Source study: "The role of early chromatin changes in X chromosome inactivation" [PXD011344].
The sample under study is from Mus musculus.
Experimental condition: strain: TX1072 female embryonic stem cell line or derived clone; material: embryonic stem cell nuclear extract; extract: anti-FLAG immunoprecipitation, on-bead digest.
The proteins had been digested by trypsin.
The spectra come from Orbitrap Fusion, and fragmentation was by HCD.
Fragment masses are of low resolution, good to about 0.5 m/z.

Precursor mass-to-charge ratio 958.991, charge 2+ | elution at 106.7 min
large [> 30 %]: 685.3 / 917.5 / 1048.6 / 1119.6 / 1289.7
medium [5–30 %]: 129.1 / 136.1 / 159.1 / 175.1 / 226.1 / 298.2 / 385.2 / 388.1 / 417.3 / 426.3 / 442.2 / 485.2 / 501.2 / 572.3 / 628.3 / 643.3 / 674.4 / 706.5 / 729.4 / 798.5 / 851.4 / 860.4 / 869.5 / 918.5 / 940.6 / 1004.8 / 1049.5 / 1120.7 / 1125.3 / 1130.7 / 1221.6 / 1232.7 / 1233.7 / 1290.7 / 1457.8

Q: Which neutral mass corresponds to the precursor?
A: Applying (m/z − 1.00728) × 2 yields 1915.967 Da.

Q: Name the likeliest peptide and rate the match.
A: (ac)-ATTSGPAGIAMGSVGSLLER [secure]

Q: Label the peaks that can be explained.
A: y1+ 175.1, y3+ 417.3, y6+ 674.4, y8+ 860.4, y9+ 917.5, y10+ 1048.6, y11+ 1119.6, y12+ 1232.7, y13+ 1289.7, y15+ 1457.8, y15++ 729.4, b7+ 628.3, b8+ 685.3, b9+ 798.5, b10+ 869.5, b3-H2O+ 298.2, b4-H2O+ 385.2, b5-H2O+ 442.2, b10-H2O+ 851.4, y9+ M+1 918.5, y10+ M+1 1049.5, y11+ M+1 1120.7, y12+ M+1 1233.7, y13+ M+1 1290.7

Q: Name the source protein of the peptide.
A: NEDD4-binding protein 3 (N4bp3, Q8C7U1), residues 2 to 21.

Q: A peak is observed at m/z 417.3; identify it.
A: The identity of the m/z 417.3 peak is y3+: the last 3 residues (LER), charge 1+.

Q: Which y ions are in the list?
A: y1, y3, y6, y8, y9, y10, y11, y12, y13 and y15.